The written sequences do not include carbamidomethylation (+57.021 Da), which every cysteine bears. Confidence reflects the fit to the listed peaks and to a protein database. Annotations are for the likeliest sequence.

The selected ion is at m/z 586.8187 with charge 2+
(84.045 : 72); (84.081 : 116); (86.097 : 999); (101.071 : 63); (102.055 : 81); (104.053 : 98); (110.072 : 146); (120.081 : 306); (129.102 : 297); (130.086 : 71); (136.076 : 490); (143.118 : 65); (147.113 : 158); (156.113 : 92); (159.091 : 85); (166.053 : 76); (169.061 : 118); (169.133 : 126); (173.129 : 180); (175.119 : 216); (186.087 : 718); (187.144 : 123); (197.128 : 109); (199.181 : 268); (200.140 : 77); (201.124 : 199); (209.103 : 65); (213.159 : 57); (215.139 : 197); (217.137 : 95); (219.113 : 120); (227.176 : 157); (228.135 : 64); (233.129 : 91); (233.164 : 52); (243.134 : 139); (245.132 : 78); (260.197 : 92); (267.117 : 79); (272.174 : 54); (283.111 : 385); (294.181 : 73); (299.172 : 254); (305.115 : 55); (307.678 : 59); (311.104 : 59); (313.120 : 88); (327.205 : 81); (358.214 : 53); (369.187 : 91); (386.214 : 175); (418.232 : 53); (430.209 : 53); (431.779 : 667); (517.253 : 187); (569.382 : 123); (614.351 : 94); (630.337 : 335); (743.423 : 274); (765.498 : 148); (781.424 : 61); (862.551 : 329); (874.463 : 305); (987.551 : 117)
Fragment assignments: y1 +R at 175.119, y3 +PN at 386.214, y4 +M at 517.253, y5 +I at 630.337, y6 +L at 743.423, y7 +M at 874.463, y8 +I at 987.551, b2 +GQ at 186.087, b3 +I at 299.172, b4 +M at 430.209, y3-NH3 at 369.187, b2-NH3 at 169.061, internal-IML at 358.214, immonium Q-NH3 at 84.045, immonium L/I at 86.097, immonium Q at 101.071, immonium M at 104.053
Rank 1: GQIMLIMPNR (prob. 99%)
Mods: none | Elemental formula: C50H89N15O13S2 | Share of listed intensity explained: 38% | Bond coverage: 7 of 9 | From protein: Tr-type G domain-containing protein (PSYICH_LOCUS9726, A0A9P0D2Z0) | Location: 425-434 | Taxon: Psylliodes chrysocephalus | Measured neutral mass: 1171.623 Da | Residues whose order the peaks leave open: G1-Q2, P8-N9

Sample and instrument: Taxon: Psylliodes chrysocephalus. Conditions of this sample: material: whole body, adult females (pool of 4). The proteins underwent trypsin digestion. MS2 spectra: HCD, acquired on Q Exactive.